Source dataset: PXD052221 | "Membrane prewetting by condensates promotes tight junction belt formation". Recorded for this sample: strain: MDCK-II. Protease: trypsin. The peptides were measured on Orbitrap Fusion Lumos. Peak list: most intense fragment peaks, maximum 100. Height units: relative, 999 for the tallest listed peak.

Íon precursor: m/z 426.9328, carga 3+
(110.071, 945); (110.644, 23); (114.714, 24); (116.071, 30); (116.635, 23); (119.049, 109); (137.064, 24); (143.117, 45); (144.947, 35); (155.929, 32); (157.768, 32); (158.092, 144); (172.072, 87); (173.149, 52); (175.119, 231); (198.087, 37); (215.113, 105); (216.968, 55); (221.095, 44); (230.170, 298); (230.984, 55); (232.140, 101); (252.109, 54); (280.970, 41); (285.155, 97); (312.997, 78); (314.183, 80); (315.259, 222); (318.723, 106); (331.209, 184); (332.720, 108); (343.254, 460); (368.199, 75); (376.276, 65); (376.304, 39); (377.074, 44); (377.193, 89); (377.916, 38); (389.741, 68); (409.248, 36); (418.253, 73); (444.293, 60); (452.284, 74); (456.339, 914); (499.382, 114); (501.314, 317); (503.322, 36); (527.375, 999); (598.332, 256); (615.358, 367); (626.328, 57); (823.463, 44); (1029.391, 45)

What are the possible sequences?
1. [TMT6plex]-ILAHNGLVGR, almost certain, 99%

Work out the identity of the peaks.
110.071 is Imm-H; 158.092 is y1-NH3; 172.072 is NG internal; 175.119 is y1; 215.113 is y2-NH3; 230.170 is intact tag; 232.140 is y2; 252.109 is HN internal; 285.155 is NGL internal; 314.183 is y3-NH3; 315.259 is a1; 331.209 is y3; 332.720 is b4²⁺; 343.254 is b1; 368.199 is y7-NH3²⁺; 389.741 is b5²⁺; 409.248 is b6-H2O²⁺; 418.253 is b6²⁺; 444.293 is y4; 456.339 is b2; 499.382 is a3; 501.314 is y5; 527.375 is b3; 598.332 is y6-NH3; 615.358 is y6

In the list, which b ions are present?
b1, b2, b3, b4, b5 and b6.

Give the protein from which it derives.
Insulin like growth factor 2 mRNA binding protein 2 (A0A8C0MLG2), residues 703 to 712 (not unique: other genes encoding it, 7).

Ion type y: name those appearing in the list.
y1, y2, y3, y4, y5 and y6.